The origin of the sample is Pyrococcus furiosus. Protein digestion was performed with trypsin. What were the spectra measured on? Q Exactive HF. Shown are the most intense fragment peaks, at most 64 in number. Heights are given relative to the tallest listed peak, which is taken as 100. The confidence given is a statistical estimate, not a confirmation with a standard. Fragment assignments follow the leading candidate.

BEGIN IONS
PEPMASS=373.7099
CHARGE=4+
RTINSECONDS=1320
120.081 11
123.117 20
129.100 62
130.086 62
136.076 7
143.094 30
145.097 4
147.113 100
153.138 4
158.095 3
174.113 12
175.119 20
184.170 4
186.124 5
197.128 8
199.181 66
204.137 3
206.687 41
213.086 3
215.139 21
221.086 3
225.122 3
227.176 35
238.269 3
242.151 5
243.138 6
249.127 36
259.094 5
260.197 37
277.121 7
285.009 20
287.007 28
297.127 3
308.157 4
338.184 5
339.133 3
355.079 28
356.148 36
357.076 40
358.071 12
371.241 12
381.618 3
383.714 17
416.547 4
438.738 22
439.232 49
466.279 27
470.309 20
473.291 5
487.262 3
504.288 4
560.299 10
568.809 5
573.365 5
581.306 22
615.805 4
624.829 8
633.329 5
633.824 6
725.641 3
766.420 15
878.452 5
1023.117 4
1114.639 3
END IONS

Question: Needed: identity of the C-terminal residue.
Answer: It is arginine (R).

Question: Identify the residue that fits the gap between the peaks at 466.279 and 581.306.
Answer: The gap equals 115.027 and corresponds to aspartate (D), which has a residue mass of 115.027.

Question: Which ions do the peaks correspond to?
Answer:
* 199.181 = a(2)
* 439.232 = y(7)-NH3++
* 227.176 = b(2)
* 466.279 = y(3)
* 581.306 = y(4)
* 438.738 = y(7)-H2O++
* 175.119 = y(1)
* 383.714 = y(6)++
* 766.420 = y(6)
* 560.299 = y(9)-NH3++
* 136.076 = immonium Y
* 338.184 = y(2)
* 633.329 = y(10)++
* 568.809 = y(9)++
* 504.288 = y(8)++
* 158.095 = y(1)-NH3

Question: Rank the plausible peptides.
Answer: ILEELQGKDKYR
Probability correct: 99%

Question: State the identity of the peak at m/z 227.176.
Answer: What appears at m/z 227.176 is b(2), namely the first 2 residues (IL), charge 1+.

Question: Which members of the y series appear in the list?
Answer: y1, y2, y3, y4, y6, y8, y9 and y10.